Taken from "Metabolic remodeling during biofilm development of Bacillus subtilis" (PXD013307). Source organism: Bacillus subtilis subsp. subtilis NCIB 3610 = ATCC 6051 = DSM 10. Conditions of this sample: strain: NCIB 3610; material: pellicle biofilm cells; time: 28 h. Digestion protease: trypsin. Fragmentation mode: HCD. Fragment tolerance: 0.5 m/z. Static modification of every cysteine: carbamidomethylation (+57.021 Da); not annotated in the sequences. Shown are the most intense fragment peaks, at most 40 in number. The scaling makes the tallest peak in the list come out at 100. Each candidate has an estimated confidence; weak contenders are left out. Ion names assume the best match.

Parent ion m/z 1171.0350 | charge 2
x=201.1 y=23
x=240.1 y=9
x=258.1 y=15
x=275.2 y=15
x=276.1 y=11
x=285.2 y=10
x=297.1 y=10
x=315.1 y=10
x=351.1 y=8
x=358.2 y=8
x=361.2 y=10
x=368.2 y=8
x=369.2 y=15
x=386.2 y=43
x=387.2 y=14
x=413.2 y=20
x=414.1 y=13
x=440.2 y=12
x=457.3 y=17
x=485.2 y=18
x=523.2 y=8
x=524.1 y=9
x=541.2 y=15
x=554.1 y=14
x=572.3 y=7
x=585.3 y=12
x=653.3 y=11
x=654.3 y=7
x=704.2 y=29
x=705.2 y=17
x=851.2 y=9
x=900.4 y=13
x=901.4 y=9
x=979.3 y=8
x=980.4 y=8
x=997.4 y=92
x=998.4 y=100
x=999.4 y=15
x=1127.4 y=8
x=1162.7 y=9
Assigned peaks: b2 = 201.1 | b3-H2O = 240.1 | b3 or y2-H2O = 258.1 | y2 = 276.1 | a4 = 358.2 | b4-H2O = 368.2 | b4-NH3 = 369.2 | b4 = 386.2 | b4 13C = 387.2 | y3 = 413.2 | a5 = 457.3 | b5 = 485.2 | y4-H2O = 523.2 | y4-NH3 = 524.1 | y4 = 541.2 | b6-H2O = 554.1 | b6 = 572.3 | b7-H2O = 653.3 | y5 = 704.2 | y5 13C = 705.2 | y7 = 900.4 | y7 13C = 901.4 | y8 = 997.4
Ranked matches:
1. AEGQVSVEGDDQEPPVYQHEK, probability 99%
Molecular formula: C99H149N27O39
Error: +2.1 ppm
Intensity explained: 62%
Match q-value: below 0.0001
Source protein: Bacillopeptidase F (bpr, P16397)
Position in protein: 522-542
Residues the ladder does not order: A1-E2, G3-Q4, V7-E13, P15-V16, E20-K21